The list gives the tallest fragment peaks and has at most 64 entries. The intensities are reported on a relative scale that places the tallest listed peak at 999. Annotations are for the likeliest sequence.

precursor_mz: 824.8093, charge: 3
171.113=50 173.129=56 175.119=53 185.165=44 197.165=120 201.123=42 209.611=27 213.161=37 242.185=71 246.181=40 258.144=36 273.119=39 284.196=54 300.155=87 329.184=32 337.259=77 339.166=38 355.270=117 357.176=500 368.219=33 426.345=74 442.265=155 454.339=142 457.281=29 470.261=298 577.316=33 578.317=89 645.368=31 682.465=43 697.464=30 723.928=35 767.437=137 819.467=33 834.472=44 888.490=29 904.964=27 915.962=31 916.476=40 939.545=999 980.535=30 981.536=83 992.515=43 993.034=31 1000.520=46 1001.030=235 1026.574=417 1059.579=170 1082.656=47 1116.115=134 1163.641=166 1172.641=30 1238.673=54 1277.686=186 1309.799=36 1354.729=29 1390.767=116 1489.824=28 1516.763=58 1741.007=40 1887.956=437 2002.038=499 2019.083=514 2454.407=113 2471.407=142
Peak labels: y1 175.119 | y6 682.465 | y8 939.545 | y9 1026.574 | y10 1163.641 | y11 1277.686 | y12 1390.767 | y13 1489.824 | y16++ 888.490 | y18++ 981.536 | y19 2019.083 | y20++ 1059.579 | y21++ 1116.115 | y22++ 1172.641 | b2 242.185 | b3 355.270 | b4 454.339 | b7 697.464 | b11 1082.656 | b13 1309.799 | b14++ 723.928 | b15++ 767.437 | y19-NH3 2002.038 | y19-H2O++ 1001.030 | b3-H2O 337.259 | a4 426.345 | int(AV) 171.113 | int(VT-CO) 173.129 | int(LV-CO) 185.165 | int(VT) 201.123 | int(LV) 213.161 | int(AVI) 284.196
Proposed sequence: KLLVGSVTNAVINHSPC[Carbamidomethyl]PVLVVR
Certainty: secure
Calculated mass: 2471.4046 Da | Precursor mass error: +0.6 ppm | Explained intensity: 63% | Protein: Putative universal stress family protein (NVIE_014840, A0A060HKA6) | Residues: 136-158 | Taxon: Nitrososphaera viennensis | Order not shown by the fragments: S6-V7, T8-A10, P16-C17, P18-V22

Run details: Taxon: Nitrososphaera viennensis EN76. Sample conditions: strain: EN76; material: cells; treatment: copper limitation (TETA chelator); time: 13 days; extract: TRIzol protein extract. Proteins were cut into peptides with trypsin. The instrument in this experiment was Q Exactive Plus. Multiply charged fragments may be listed at their singly charged m/z, since the data were charge-deconvoluted.